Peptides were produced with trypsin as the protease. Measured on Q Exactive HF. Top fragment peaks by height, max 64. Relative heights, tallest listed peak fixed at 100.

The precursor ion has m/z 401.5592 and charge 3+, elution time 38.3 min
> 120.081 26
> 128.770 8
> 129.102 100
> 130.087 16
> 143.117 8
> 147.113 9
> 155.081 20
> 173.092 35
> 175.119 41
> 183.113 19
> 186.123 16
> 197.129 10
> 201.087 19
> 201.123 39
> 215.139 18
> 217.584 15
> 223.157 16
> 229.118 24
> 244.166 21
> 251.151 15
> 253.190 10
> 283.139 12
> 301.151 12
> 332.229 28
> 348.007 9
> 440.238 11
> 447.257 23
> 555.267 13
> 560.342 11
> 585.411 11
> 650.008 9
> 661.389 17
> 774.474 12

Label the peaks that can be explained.
147.113 -> y1+, 332.229 -> y3+, 447.257 -> y4+, 560.342 -> y5+, 661.389 -> y6+, 774.474 -> y7+, 201.087 -> b2+, 129.102 -> y1-H2O+, 130.087 -> y1-NH3+, 173.092 -> a2+, 301.151 -> internal DGK

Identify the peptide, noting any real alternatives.
AEVELTIDGKK (99%)

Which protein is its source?
NADH-ubiquinone oxidoreductase 78 kDa subunit, mitochondrial (An09g06850, A0A3F3R4B3, Aspergillus niger), residues 32 to 42 (shared; other genes: 5).

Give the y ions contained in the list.
y1, y3, y4, y5, y6 and y7.